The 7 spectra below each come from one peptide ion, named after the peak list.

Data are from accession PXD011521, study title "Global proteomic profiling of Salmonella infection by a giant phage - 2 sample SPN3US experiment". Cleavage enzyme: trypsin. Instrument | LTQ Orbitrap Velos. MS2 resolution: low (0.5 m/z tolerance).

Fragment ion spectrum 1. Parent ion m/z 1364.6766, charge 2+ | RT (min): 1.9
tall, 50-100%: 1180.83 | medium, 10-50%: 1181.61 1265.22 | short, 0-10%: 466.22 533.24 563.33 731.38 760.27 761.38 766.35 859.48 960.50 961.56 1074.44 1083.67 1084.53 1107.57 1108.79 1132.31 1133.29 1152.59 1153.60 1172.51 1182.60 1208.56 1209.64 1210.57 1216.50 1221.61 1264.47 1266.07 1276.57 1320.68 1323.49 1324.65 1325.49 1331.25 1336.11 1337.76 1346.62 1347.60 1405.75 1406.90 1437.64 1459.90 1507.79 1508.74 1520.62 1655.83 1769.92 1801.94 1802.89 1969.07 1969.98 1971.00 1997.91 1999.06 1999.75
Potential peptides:
1. AEPAPPPAPVFFALDTFTVNLGDADR 99%
Mods: none | Error: -5.8 ppm | Matched intensity: 58% | Cleavages seen: 12 of 25
Peak identities: 533.24 y(5) | 760.27 y(7) | 761.38 y(7) M+1 | 960.50 y(9) | 961.56 y(9) M+1 | 1107.57 y(10) | 1132.31 y(21)(2+) | 1180.83 y(22)(2+) | 1208.56 y(11) | 1209.64 y(11) M+1 | 1216.50 y(23)(2+) | 1264.47 y(24)(2+) | 1323.49 y(12) | 1324.65 y(12) M+1 | 1405.75 b(14) | 1406.90 b(14) M+1 | 1801.94 y(16) | 1802.89 y(16) M+1 | 1969.07 b(19) | 1969.98 b(19) M+1 | 1997.91 y(18) | 1999.06 y(18) M+1

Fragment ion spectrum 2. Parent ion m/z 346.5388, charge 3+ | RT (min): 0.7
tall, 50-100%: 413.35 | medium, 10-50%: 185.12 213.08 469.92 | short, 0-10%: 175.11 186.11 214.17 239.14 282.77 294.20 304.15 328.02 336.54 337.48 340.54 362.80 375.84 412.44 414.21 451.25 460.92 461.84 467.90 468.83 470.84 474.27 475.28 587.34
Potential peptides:
1. VLTHLGLER 99%
Mods: none | Error: -8.0 ppm | Matched intensity: 83% | Cleavages seen: 4 of 8
Peak identities: 185.12 a(2) | 213.08 b(2) | 294.20 y(5)(2+) | 340.54 p-H2O(3+) | 413.35 y(7)(2+) | 460.92 y(8)-H2O(2+) | 469.92 y(8)(2+) | 474.27 y(4) | 475.28 y(4) M+1

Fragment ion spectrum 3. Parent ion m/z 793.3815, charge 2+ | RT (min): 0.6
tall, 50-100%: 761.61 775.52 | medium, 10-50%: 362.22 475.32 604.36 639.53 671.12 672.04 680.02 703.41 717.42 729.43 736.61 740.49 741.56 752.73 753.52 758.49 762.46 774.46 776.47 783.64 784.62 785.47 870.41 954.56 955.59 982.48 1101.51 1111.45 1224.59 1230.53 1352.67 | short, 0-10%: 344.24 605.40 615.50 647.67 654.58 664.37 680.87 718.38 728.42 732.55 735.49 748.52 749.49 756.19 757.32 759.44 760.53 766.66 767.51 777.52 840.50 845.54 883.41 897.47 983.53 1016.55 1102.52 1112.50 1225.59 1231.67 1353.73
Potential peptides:
1. NIQEM(+15.99)GGHVEIQSK 99%
Mods: oxidation on M5 | Error: -5.1 ppm | Matched intensity: 40% | Cleavages seen: 12 of 13
Peak identities: 344.24 y(3)-H2O | 362.22 y(3) | 475.32 y(4) | 604.36 y(5) | 605.40 y(5) M+1 | 680.02 y(12)(2+) | 703.41 y(6) | 728.42 b(7)-H2O | 736.61 y(13)(2+) | 784.62 p-H2O(2+) | 840.50 y(7) | 883.41 b(8) | 897.47 y(8) | 954.56 y(9) | 955.59 y(9) M+1 | 982.48 b(9) | 983.53 b(9) M+1 | 1101.51 y(10) | 1102.52 y(10) M+1 | 1111.45 b(10) | 1112.50 b(10) M+1 | 1224.59 b(11) | 1225.59 b(11) M+1 | 1230.53 y(11) | 1231.67 y(11) M+1 | 1352.67 b(12) | 1353.73 b(12) M+1

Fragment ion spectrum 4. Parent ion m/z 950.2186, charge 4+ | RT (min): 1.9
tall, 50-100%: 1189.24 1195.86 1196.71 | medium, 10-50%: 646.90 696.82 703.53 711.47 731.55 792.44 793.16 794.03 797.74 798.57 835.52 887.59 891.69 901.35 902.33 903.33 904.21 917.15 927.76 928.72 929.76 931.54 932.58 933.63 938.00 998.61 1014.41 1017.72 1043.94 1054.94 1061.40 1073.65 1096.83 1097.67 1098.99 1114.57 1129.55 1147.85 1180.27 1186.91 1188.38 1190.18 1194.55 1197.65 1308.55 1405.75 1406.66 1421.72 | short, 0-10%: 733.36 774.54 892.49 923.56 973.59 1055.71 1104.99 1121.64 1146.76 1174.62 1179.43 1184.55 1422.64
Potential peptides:
1. RDYASQLGASM(+15.99)PKYLLAPEVAVLLSYFDDQHQR 90%
Mods: oxidation on M11 | Error: -11.3 ppm | Matched intensity: 23% | Cleavages seen: 4 of 32
Peak identities: 711.47 b(13)(2+) or y(11)(2+) | 891.69 b(8) | 892.49 b(8) M+1 | 1054.94 b(19)(2+) | 1189.24 y(20)(2+) or b(22)(2+) | 1195.86 y(9) | 1308.55 y(10) | 1421.72 y(11) or b(13)

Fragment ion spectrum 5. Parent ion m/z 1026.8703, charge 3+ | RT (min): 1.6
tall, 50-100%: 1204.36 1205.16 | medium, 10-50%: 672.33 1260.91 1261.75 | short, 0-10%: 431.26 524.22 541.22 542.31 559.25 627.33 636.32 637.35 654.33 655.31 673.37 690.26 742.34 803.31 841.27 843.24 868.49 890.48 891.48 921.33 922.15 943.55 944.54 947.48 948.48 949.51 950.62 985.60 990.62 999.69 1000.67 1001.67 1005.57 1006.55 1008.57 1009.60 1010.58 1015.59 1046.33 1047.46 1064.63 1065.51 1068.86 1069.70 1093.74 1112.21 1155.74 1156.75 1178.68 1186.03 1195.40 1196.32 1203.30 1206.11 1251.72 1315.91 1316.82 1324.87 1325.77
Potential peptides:
1. STELQLPSSPQLITTPTLWHLGTPFEGK 90%
Mods: none | Error: -5.9 ppm | Matched intensity: 47% | Cleavages seen: 5 of 27
Peak identities: 654.33 b(6)-H2O | 672.33 b(6) | 673.37 b(6) M+1 | 1068.86 y(19)(2+) | 1112.21 y(20)(2+) | 1204.36 y(22)(2+) | 1260.91 y(23)(2+) | 1324.87 y(24)(2+)

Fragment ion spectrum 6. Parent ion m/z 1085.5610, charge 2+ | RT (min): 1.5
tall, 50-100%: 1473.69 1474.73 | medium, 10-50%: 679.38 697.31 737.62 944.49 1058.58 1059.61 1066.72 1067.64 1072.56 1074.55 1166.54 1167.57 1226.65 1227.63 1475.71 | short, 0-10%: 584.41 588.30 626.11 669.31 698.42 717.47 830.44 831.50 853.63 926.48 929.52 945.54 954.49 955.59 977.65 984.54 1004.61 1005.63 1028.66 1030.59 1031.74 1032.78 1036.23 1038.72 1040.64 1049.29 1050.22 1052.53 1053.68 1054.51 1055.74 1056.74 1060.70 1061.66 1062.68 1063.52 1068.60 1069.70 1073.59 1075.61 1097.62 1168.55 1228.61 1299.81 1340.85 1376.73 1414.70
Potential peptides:
1. VLGAADGLPPLPDTEYLLC(+57.02)R 90%
Mods: carbamidomethylation on C19 | Error: -3.0 ppm | Matched intensity: 49% | Cleavages seen: 5 of 19
Peak identities: 584.41 b(7) | 669.31 a(8) | 679.38 b(8)-H2O | 697.31 b(8) | 698.42 b(8) M+1 | 737.62 y(12)(2+) | 954.49 y(7) | 1004.61 b(11) | 1005.63 b(11) M+1 | 1052.53 y(8)-NH3 | 1053.68 y(8)-NH3 M+1 | 1166.54 y(9) | 1167.57 y(9) M+1 | 1299.81 b(14)-H2O | 1376.73 y(11) | 1473.69 y(12) | 1474.73 y(12) M+1

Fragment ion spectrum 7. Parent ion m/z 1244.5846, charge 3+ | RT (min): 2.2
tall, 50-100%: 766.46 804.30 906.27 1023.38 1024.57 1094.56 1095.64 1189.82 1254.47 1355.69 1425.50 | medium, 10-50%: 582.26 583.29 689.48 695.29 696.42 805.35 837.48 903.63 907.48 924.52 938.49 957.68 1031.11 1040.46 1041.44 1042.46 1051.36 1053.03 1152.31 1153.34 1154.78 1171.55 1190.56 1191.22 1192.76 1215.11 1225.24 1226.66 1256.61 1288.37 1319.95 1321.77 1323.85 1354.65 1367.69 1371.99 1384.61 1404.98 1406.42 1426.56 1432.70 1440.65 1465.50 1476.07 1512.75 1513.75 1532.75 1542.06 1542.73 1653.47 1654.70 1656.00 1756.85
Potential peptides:
1. LGGAQEIANAVAFLASDEASYITGETLHVNGGM(+15.99)YM(+15.99)V 90%
Mods: oxidation on M33 and oxidation on M35 | Error: -4.7 ppm | Matched intensity: 19% | Cleavages seen: 7 of 35
Peak identities: 689.48 y(6) | 837.48 b(9)-NH3 | 906.27 b(19)-H2O(2+) | 1031.11 b(21)-H2O(2+) | 1040.46 b(21)(2+) | 1152.31 y(10) | 1153.34 y(10) M+1 | 1354.65 y(25)(2+) | 1355.69 b(14) | 1465.50 b(29)(2+) | 1542.06 b(31)-H2O(2+) | 1653.47 y(31)(2+)